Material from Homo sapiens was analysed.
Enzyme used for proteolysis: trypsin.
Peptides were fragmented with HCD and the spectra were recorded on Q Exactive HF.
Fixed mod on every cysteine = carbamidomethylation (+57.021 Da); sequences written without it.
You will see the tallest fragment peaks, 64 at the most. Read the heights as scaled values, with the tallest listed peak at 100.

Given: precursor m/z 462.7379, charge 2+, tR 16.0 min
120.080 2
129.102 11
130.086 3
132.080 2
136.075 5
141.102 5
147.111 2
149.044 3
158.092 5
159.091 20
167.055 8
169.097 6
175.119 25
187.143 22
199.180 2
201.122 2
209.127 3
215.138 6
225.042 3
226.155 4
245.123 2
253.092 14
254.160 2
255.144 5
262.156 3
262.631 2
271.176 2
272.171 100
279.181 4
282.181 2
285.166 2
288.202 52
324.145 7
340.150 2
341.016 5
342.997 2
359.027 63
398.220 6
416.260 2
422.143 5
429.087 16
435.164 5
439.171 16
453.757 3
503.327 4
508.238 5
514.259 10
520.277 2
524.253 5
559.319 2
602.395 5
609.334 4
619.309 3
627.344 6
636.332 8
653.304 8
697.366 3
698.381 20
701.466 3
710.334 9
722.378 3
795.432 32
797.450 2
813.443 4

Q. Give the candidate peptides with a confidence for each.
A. TLWHDPR, probability 0.95

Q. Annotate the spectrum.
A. 272.171 (y2), 175.119 (y1), 187.143 (a2), 159.091 (imm. W), 439.171 (internal WHD), 710.334 (y5), 653.304 (b5), 215.138 (b2), 158.092 (y1-NH3), 255.144 (y2-NH3), 524.253 (y4), 254.160 (y2-H2O), 262.631 (y4^2)

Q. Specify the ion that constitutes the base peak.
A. The ion at m/z 272.171 is y2, corresponding to the last 2 residues (PR), charge 1+.

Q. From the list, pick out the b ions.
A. b2 and b5.

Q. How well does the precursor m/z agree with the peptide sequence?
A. Theoretical m/z 462.7380; mass error -0.1 ppm.